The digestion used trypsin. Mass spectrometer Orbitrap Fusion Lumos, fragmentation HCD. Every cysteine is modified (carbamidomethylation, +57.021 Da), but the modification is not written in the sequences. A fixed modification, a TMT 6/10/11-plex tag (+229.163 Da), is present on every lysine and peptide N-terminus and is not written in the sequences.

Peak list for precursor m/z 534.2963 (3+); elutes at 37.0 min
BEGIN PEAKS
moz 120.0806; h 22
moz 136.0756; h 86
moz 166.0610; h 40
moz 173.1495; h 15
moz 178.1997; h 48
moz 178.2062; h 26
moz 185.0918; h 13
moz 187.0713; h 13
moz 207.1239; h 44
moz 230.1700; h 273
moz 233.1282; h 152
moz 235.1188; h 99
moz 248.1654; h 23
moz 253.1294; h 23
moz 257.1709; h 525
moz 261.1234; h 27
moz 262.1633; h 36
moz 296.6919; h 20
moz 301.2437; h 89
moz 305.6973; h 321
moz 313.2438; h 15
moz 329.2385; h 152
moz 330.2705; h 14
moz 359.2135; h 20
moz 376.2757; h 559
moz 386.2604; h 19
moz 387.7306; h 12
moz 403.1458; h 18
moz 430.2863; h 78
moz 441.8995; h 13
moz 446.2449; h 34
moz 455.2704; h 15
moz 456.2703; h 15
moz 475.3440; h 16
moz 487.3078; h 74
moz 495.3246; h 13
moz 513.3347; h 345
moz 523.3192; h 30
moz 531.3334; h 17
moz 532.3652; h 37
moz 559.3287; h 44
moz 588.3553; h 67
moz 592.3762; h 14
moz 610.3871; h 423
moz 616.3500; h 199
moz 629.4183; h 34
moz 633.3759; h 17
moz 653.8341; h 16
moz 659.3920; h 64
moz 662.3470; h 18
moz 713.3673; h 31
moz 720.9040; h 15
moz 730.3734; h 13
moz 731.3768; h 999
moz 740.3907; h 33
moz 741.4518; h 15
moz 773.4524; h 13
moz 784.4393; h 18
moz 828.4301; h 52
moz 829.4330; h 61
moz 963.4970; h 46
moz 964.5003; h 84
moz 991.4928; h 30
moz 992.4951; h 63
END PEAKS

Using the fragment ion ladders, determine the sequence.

The precursor has m/z 534.2963 and charge 3+, which gives a neutral mass of 1599.867 Da.

y series, read from the C-terminus, beginning at water plus a proton (19.018):
y1 376.2757: +357.2579 = K(+229.16)
y2 513.3347: +137.0590 = H
y3 610.3871: +97.0524 = P
y4 773.4524: +163.0653 = Y
Delta mass, final y ion to intact peptide (MH+): 827.42 = unidentified residues

With a proton (1.007) as the starting point, the b ladder from the N-terminus reads:
b1 329.2385: +328.2312 = V with the terminal +229.16
b2 430.2863: +101.0478 = T
b3 487.3078: +57.0215 = G
b4 616.3500: +129.0422 = E
b5 731.3768: +115.0268 = D
b6 828.4301: +97.0533 = P
b7 991.4928: +163.0627 = Y
Gap between the last b ion and the whole peptide (MH+, less water): 591.37 = unidentified residues

Answer: the peptide is VTGEDPYPHK, with calculated mass 1599.866 Da.

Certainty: confident, 99%
Fragment matches: [(136.0756, "Y immonium"), (187.0713, "int(GE)"), (207.1239, "int(PH-CO)"), (230.1700, "cleaved tag"), (233.1282, "int(PY-CO)"), (235.1188, "int(PH)"), (257.1709, "y2 2+"), (261.1234, "int(PY)"), (301.2437, "a1"), (305.6973, "y3 2+"), (329.2385, "b1"), (376.2757, "y1"), (403.1458, "int(TGED)"), (430.2863, "b2"), (487.3078, "b3"), (495.3246, "y2-H2O"), (513.3347, "y2"), (588.3553, "a4"), (592.3762, "y3-H2O"), (610.3871, "y3"), (616.3500, "b4"), (713.3673, "b5-H2O"), (731.3768, "b5"), (773.4524, "y4"), (828.4301, "b6"), (963.4970, "a7"), (991.4928, "b7")]